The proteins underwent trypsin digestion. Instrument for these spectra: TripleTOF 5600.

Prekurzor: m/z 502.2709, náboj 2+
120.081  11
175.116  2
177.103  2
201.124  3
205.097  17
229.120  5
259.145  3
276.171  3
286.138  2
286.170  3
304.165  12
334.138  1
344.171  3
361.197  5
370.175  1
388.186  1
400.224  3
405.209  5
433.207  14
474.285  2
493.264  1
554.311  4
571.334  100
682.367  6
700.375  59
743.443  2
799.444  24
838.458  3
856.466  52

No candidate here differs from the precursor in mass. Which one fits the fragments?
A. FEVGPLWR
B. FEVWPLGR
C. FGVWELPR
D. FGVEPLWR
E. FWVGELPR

Candidate D.

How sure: 99%
Fragment assignments: [(120.08, "imm. F"), (175.12, "y1"), (177.10, "a2"), (201.12, "internal-VE-CO"), (205.10, "b2"), (229.12, "internal-VE"), (276.17, "a3"), (286.14, "internal-GVE"), (286.17, "y4^2+"), (304.17, "b3"), (344.17, "y2-NH3"), (361.20, "y2"), (400.22, "y6^2+"), (405.21, "a4"), (433.21, "b4"), (474.29, "y3"), (493.26, "p-H2O^2+"), (554.31, "y4-NH3"), (571.33, "y4"), (682.37, "y5-H2O"), (700.38, "y5"), (799.44, "y6"), (838.46, "y7-H2O"), (856.47, "y7")]